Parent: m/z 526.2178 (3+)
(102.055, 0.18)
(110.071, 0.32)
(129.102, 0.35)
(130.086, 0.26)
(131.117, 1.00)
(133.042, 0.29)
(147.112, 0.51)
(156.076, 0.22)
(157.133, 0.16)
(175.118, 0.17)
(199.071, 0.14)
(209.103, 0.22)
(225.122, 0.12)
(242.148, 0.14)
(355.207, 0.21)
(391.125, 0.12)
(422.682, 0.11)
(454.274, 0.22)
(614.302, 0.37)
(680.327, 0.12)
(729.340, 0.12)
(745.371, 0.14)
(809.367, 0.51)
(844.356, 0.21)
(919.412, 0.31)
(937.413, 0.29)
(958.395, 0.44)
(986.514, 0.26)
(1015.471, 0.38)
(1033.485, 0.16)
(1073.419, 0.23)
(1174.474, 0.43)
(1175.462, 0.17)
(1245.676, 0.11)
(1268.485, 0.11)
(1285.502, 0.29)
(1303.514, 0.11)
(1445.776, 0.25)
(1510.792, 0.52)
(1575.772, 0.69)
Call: LC(cam)ETDNDDC(cam)VAHK
ID confidence: 0.99
Modifications: carbamidomethylation on C2 and carbamidomethylation on C9
Monoisotopic mass: 1575.6294 Da
Explained intensity: 42%
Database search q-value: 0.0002
Protein: Slit homolog 3 protein (SLIT3, O75094)
Position in protein: 1070-1082
Order not shown by the fragments: L1-C2, A11-H12
Fragment annotation: 102.055 (imm(E)) | 110.071 (imm(H)) | 129.102 (y1-H2O) | 130.086 (y1-NH3) | 133.042 (imm(C(cam))) | 147.112 (y1) | 355.207 (y3) | 391.125 (internal C(cam)ET) | 422.682 (y7²⁺) | 454.274 (y4) | 614.302 (y5) | 844.356 (y7) | 958.395 (y8) | 1073.419 (y9) | 1174.474 (y10) | 1285.502 (y11-H2O) | 1303.514 (y11)

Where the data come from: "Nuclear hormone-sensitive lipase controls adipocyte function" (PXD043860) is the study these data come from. The sample was sourced from Homo sapiens. Enzymatic digestion was performed using trypsin. Run on Q Exactive. Peaks come from MaxQuant's processed lists, in which most multiply charged fragments are given as 1+.